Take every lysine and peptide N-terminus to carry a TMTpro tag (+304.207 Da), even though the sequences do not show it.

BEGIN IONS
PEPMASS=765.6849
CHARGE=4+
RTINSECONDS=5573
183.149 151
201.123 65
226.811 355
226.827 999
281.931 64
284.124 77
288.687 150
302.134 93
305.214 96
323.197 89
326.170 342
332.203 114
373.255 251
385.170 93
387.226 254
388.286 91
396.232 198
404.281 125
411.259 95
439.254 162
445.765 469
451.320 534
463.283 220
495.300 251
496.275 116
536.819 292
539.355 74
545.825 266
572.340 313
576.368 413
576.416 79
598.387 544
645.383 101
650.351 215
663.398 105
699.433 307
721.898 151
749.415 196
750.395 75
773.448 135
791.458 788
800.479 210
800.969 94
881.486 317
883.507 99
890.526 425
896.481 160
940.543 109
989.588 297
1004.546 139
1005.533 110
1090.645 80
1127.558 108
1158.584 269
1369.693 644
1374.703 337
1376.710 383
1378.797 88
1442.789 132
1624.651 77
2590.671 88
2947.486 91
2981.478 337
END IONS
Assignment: SAISQVVTAETLLPIDLGM[Oxidation]TTFK
Confidence: high, 99%
Elemental formula: C125[13C]14H233N27[15N]4O42S; Mass error: -0.5 ppm; Intensity explained: 40%; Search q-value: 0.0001; Source protein: ATP synthase gamma chain (atpG, Q6MGM6); Species: Bdellovibrio bacteriovorus
Identified fragments: 451.320 (y1), 598.387 (y2), 699.433 (y3), 800.479 (y4), 1004.546 (y6), 1442.789 (y10), 721.898 (y10++), 463.283 (b2), 576.368 (b3), 663.398 (b4), 791.458 (b5), 890.526 (b6), 989.588 (b7), 1090.645 (b8), 940.543 (y6-CH4SO), 1378.797 (y10-CH4SO), 645.383 (b4-H2O), 773.448 (b5-H2O), 284.124 (int TAE-H2O), 302.134 (int TAE), 326.170 (int PID), 439.254 (int LPID), 496.275 (int PIDLG), 305.214 (cleaved tag)

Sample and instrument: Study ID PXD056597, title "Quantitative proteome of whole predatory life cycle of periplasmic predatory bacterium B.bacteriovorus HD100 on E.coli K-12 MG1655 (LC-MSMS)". Taxonomy: Bdellovibrio bacteriovorus HD100. Sample details: strain: HD100 and K-12 MG1655; material: cell pellet; genotype: wild type; medium: Ca/HEPES buffer. Cleavage enzyme: trypsin. Spectra were acquired on Orbitrap Fusion Lumos.